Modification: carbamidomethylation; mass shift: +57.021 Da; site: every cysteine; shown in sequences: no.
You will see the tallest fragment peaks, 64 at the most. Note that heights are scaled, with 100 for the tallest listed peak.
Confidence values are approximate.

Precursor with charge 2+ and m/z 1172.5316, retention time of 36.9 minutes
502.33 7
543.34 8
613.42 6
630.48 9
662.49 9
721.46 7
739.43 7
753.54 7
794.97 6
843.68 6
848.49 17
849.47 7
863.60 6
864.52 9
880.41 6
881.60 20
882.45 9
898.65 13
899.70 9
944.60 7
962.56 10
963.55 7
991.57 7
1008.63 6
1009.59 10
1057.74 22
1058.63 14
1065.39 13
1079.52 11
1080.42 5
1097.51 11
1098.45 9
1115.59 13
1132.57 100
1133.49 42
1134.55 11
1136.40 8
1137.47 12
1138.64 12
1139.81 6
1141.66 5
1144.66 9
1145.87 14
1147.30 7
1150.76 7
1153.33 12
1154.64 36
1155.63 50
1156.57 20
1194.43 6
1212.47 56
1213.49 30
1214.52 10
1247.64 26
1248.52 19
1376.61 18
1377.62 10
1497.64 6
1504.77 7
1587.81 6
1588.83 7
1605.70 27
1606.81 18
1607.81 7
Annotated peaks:
1132.57: y11
1212.47: b11
1133.49: y11 iso1
1213.49: b11 iso1
1605.70: y15
1247.64: y12
1248.52: y12 iso1
1606.81: y15 iso1
1376.61: y13
848.49: y8
1115.59: y11-NH3
1079.52: b10-H2O
1097.51: b10
1377.62: y13 iso1
962.56: y9
662.49: y6
1098.45: b10 iso1
1588.83: y15-NH3
1504.77: y14
849.47: y8 iso1
739.43: b7
963.55: y9 iso1
1587.81: y15-H2O
1194.43: b11-H2O
Potential peptides:
  SQGTYSDTKEN(+0.98)GINGELTSADR [90%]
Mass error: +1.0 ppm
Intensity explained: 52%
Cleavages seen: 8 of 21
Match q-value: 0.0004
Protein: Microtubule-associated protein 2 (Map2, P20357)
Residues: 63-84
Measured neutral mass: 2343.049 Da

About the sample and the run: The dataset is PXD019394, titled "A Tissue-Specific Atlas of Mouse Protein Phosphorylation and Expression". The analysed material came from Mus musculus. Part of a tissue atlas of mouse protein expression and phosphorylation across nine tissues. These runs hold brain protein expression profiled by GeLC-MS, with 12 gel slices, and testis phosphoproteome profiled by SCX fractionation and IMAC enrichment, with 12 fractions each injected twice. Experimental condition: run type: fraction series; material: brain; extract: whole proteome, in-gel tryptic digest; fraction: 2. Digest: trypsin. The instrument in this experiment was LTQ Orbitrap; ions were fragmented by CID. The fragment scans are low resolution (about ±0.5 m/z).